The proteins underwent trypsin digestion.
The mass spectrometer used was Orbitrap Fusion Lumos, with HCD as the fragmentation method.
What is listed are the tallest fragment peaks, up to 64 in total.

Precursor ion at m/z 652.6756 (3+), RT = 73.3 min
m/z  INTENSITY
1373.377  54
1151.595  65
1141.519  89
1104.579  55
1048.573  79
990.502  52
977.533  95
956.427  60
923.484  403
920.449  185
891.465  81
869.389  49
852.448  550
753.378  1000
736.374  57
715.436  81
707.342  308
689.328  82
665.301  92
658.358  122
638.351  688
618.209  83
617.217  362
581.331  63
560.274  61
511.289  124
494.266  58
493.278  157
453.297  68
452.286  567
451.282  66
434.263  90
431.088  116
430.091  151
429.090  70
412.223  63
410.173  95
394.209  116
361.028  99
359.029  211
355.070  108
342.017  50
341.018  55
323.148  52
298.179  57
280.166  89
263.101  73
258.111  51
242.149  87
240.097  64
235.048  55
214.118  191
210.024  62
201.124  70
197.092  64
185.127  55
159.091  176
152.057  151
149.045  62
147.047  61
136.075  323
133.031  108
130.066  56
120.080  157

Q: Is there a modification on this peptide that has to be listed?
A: Yes, a heavy SILAC label on R18.

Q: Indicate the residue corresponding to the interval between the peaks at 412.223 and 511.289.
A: For a gap of 99.066, the match is valine (V), with residue mass 99.068.

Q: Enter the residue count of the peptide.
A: 18 residues long.

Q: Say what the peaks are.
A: 185.127 (y1); 242.149 (y2); 452.286 (y4); 581.331 (y5); 638.351 (y6); 753.378 (y7); 852.448 (y8); 923.484 (y9); 1151.595 (y11); 214.118 (b2); 412.223 (b4); 511.289 (b5); 658.358 (b6); 920.449 (b8); 1104.579 (b10); 197.092 (b2-NH3); 394.209 (b4-H2O); 493.278 (b5-H2O); 494.266 (b5-NH3); 201.124 (internal TV); 263.101 (internal FD); 280.166 (internal PTV-H2O); 298.179 (internal PTV); 410.173 (internal FFD); 707.342 (internal PTVFFD); 120.080 (immonium F)

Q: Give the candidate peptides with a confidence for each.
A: VNPTVFFDIAVDGEPLGR[Label:13C(6)15N(4)] (confident)